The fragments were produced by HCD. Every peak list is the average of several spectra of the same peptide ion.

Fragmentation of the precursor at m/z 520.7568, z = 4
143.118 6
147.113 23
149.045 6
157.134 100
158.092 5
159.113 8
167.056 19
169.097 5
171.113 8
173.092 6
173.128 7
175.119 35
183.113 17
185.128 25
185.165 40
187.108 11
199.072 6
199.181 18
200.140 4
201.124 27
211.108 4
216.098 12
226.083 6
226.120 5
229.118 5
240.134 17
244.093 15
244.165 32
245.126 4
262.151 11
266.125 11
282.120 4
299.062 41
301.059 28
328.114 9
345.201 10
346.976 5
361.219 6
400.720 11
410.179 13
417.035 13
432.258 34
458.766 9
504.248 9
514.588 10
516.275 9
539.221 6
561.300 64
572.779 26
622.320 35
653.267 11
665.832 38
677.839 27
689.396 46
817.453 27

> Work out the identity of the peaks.
175.12 (y1); 262.15 (y2); 361.22 (y3); 432.26 (y4); 561.30 (y5); 689.40 (y6); 345.20 (y6(2+)); 817.45 (y7); 458.77 (y8(2+)); 516.28 (y9(2+)); 622.32 (y11(2+)); 185.13 (b2); 158.09 (y1-NH3); 245.13 (y2-NH3); 400.72 (y7-NH3(2+)); 677.84 (y12-NH3(2+)); 157.13 (a2); 143.12 (internal AV-CO); 159.11 (internal VS-CO); 169.10 (internal VS-H2O); 171.11 (internal AV); 187.11 (internal VS); 216.10 (internal NE-CO); 226.08 (internal NE-H2O); 226.12 (internal QP); 244.09 (internal NE); 266.13 (internal HQ); 282.12 (internal GSH); 328.11 (internal PDD); 410.18 (internal GSHQ)

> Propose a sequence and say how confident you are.
ALNEGSHQPDDVQKEAVSR
Confidence: 0.99

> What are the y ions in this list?
y1, y2, y3, y4, y5, y6, y7, y8, y9 and y11.

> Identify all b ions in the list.
b2.